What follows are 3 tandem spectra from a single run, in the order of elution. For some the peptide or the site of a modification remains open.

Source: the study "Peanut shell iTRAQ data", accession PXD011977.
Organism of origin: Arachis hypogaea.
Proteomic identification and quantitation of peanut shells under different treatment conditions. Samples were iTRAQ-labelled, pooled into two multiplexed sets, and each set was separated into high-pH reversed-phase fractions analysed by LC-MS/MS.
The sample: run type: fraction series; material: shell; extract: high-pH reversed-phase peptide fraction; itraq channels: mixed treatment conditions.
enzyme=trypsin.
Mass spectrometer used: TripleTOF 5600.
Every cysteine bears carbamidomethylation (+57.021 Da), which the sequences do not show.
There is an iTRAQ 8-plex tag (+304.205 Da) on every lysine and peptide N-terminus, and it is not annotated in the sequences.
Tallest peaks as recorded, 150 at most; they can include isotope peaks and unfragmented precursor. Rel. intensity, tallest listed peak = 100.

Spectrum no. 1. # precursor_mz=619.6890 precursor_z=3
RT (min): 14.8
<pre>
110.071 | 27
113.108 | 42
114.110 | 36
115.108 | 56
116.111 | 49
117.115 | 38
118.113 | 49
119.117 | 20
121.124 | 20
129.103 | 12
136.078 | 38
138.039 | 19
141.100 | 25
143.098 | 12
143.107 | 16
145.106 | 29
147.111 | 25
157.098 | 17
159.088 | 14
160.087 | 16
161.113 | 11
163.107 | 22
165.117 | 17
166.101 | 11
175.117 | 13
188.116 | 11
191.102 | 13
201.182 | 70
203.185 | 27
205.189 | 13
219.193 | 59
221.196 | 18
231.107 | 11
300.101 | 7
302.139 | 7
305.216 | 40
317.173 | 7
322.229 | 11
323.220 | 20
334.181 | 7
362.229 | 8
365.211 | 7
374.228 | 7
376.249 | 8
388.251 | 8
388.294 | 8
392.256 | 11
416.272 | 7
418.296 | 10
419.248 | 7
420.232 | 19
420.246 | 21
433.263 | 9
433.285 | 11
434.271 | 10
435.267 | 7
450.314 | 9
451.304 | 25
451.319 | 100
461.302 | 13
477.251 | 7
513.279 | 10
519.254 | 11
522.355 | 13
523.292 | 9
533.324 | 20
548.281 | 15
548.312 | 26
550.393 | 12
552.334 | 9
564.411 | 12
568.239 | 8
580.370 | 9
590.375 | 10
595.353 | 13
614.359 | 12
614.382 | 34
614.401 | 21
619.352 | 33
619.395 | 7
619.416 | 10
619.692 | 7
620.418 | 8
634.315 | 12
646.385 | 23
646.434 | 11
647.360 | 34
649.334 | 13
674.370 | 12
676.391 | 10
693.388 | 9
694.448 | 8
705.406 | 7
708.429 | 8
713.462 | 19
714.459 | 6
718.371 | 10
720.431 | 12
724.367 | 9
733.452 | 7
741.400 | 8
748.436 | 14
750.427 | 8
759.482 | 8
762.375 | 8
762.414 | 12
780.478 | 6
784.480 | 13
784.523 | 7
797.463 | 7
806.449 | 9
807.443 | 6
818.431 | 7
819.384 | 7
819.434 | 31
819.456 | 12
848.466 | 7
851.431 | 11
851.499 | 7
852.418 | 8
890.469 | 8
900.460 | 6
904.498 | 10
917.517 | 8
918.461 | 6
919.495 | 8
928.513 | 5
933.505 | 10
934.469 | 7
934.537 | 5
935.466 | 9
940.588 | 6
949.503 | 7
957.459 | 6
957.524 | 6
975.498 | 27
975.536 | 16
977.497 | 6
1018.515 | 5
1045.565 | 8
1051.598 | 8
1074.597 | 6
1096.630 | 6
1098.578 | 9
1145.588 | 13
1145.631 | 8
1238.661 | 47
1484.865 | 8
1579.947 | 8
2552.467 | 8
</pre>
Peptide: DQVNGVGVAVYK
Estimated confidence: leaning
Neutral mass: 1856.045 Da
Explained peaks: tag reporter at 113.108 | tag reporter at 114.110 | tag reporter at 115.108 | tag reporter at 116.111 | tag reporter at 117.115 | tag reporter at 118.113 | tag reporter at 119.117 | imm. Y at 136.078 | tag ion at 305.216 | b1 at 420.246 | y1 at 451.319 | y2 at 614.382 | prec^3 at 619.692 | b3 at 647.360 | y3 at 713.462 | y3 iso1 at 714.459 | y4 at 784.480 | b5 at 818.431 | b6-NH3 at 900.460 | b6 at 917.517 | y6 at 940.588

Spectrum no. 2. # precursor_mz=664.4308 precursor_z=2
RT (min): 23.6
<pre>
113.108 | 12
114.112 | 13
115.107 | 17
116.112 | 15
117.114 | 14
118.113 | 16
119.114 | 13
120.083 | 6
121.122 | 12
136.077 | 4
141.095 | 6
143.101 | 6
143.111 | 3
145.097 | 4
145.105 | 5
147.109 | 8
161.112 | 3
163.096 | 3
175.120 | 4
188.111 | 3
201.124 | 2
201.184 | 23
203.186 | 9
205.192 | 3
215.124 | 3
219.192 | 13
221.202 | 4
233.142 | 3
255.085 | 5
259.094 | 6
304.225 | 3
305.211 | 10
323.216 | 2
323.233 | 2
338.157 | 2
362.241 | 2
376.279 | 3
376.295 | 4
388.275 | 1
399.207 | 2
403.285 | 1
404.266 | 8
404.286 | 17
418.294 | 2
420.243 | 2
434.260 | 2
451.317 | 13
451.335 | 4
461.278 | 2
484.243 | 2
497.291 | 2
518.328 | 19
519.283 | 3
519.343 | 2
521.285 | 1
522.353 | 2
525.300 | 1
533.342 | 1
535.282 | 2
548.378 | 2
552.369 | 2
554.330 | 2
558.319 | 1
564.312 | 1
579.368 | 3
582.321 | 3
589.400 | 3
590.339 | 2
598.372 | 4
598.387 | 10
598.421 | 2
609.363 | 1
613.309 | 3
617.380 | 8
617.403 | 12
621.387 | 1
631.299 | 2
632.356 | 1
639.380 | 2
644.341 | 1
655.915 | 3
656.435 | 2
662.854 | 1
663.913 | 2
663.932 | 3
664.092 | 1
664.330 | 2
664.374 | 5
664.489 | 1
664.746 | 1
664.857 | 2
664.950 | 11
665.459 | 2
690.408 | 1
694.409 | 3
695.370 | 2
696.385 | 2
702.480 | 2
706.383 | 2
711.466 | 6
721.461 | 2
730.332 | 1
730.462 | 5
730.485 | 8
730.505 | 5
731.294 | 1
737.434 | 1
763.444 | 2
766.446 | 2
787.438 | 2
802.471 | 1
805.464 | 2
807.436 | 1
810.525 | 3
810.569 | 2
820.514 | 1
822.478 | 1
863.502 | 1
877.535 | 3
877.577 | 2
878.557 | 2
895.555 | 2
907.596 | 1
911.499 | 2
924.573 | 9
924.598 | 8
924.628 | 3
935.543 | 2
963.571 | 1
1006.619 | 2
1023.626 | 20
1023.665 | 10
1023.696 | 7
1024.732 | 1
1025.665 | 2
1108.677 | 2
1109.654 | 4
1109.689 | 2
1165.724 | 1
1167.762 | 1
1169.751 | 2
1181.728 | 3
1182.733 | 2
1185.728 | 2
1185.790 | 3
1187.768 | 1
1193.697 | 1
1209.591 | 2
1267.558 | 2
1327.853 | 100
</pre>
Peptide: GRVIGRLPR
Estimated confidence: doubtful
Neutral mass: 1326.847 Da
Explained peaks: tag reporter at 113.108 | tag reporter at 114.112 | tag reporter at 115.107 | tag reporter at 116.112 | tag reporter at 117.114 | tag reporter at 118.113 | tag reporter at 119.114 | tag reporter at 121.122 | y1 at 175.120 | tag ion at 305.211 | b1 at 362.241 | b2 at 518.328 | a3 at 589.400 | y5 at 598.372 | b3 at 617.403 | prec-NH3^2 at 655.915 | y6 at 711.466 | b4 at 730.485 | y7 at 810.525 | prec at 1327.853

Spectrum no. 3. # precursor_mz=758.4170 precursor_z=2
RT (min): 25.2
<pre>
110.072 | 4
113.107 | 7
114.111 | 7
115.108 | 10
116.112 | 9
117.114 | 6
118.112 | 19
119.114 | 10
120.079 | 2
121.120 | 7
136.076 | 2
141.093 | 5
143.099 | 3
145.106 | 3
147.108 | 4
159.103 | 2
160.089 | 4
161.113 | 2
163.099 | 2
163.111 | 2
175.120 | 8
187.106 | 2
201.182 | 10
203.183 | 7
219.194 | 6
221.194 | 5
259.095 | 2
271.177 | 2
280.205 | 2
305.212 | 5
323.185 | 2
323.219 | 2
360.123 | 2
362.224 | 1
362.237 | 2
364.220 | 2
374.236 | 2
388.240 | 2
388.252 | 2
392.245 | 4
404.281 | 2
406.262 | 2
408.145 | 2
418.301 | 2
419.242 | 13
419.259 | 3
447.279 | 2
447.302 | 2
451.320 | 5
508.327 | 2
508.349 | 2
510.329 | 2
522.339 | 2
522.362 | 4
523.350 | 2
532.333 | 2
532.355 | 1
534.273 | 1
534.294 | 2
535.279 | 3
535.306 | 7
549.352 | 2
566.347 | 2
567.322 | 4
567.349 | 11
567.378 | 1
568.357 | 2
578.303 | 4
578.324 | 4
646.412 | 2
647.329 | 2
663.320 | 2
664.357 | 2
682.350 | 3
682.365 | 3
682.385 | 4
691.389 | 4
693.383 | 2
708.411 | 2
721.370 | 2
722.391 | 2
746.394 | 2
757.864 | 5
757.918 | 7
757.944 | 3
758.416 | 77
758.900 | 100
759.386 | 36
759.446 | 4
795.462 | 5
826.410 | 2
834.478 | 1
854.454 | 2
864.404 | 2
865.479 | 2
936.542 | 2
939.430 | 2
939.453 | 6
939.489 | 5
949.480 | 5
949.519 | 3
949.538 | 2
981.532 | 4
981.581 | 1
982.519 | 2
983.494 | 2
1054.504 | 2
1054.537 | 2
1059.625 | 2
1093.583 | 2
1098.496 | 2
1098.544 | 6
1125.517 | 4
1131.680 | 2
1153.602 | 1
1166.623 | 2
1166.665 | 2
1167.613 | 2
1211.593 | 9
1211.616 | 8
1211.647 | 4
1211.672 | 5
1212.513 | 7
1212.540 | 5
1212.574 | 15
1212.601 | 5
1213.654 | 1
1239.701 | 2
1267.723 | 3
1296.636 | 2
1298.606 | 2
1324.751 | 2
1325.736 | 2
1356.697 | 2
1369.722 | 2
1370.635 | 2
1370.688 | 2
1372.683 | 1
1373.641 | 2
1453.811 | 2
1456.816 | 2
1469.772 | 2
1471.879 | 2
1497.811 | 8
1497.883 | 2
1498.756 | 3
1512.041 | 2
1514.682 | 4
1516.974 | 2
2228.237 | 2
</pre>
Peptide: none found
Neutral mass: 1514.819 Da
Several fragments fit a peptide of similar m/z: SADLYEDMIR, 2+, precursor 758.89. Ions: y1 at 175.120 | y3 at 419.242 | y4 at 534.273 | b4 at 691.389 | b5 at 854.454 | b6 at 983.494 | y9 at 1125.517